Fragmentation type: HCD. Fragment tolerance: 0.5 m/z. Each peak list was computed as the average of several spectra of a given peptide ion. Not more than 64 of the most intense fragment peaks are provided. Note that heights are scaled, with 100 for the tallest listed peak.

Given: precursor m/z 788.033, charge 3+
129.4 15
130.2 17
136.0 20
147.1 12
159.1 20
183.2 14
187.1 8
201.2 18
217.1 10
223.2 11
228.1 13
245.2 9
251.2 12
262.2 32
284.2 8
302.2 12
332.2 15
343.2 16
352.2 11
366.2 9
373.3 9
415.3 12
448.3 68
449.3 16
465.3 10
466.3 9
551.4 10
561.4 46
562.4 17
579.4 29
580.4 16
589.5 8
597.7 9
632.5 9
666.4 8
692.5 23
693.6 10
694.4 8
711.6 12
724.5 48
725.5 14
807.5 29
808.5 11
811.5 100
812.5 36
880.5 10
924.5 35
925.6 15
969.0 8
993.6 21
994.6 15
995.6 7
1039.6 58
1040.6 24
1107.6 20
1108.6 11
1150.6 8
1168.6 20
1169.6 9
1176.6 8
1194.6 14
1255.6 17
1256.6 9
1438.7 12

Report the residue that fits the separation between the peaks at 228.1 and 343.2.
The separation is 115.1, consistent with aspartate (D) at residue mass 115.0.

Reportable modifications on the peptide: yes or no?
No, none.

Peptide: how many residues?
It contains 20 residues.

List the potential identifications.
1. LNDVHIDWNSEDLSYLGEDK (prob. 99%)

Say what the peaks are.
ion	m/z
y1-NH3	130.2
immonium Y	136.0
y1	147.1
immonium W	159.1
y3-H2O++	187.1
b2	228.1
y2-NH3	245.2
y2	262.2
b3	343.2
y3-H2O	373.3
y4	448.3
y4 isotope	449.3
a5	551.4
y5	561.4
b5	579.4
b6	692.5
b6 isotope	693.6
y6	724.5
y6 isotope	725.5
b7	807.5
b7 isotope	808.5
y7	811.5
y7 isotope	812.5
y8	924.5
y8 isotope	925.6
b8	993.6
b8 isotope	994.6
y9	1039.6
y9 isotope	1040.6
b9	1107.6
y10-H2O	1150.6
y10	1168.6
y10 isotope	1169.6
b10-H2O	1176.6
b10	1194.6
y11	1255.6
y11 isotope	1256.6
b12	1438.7

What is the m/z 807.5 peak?
At m/z 807.5: b7, corresponding to the first 7 residues (LNDVHID), charge 1+.

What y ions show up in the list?
y1, y2, y4, y5, y6, y7, y8, y9, y10 and y11.

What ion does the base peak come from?
The ion observed at m/z 811.5 is y7. It represents the last 7 residues (SYLGEDK), charge 1+.